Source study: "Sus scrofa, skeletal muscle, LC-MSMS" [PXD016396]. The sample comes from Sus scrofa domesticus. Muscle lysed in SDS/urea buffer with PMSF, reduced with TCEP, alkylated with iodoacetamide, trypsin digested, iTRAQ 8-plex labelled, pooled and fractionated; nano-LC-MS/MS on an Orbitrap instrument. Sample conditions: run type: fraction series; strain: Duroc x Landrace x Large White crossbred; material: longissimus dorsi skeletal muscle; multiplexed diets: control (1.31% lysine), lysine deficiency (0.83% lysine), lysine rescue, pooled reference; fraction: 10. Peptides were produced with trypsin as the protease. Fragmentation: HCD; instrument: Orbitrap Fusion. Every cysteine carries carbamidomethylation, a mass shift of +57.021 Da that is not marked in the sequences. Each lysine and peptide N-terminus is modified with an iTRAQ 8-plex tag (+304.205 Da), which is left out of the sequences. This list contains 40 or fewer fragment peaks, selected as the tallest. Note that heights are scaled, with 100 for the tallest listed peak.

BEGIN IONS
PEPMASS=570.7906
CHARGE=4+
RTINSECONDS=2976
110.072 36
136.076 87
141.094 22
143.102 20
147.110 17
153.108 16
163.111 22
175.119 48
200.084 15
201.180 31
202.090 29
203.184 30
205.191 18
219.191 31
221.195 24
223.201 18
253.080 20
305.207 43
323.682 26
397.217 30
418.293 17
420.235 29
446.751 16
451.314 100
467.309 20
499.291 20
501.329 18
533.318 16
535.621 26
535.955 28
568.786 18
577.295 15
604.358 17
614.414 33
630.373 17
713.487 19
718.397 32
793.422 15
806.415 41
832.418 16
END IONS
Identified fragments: 451.314 y1, 499.291 b2, 323.682 b3^2+, 793.422 b4, 397.217 b4^2+, 446.751 b5^2+, 568.786 b7^2+, 110.072 imm H, 136.076 imm Y
Possible peptides: {"GHFFVEDQIYCEK": "almost certain"}
Formula: C90[13C]14H154N24[15N]2O29S; Intensity explained: 32%; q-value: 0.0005; Observed mass: 2279.133 Da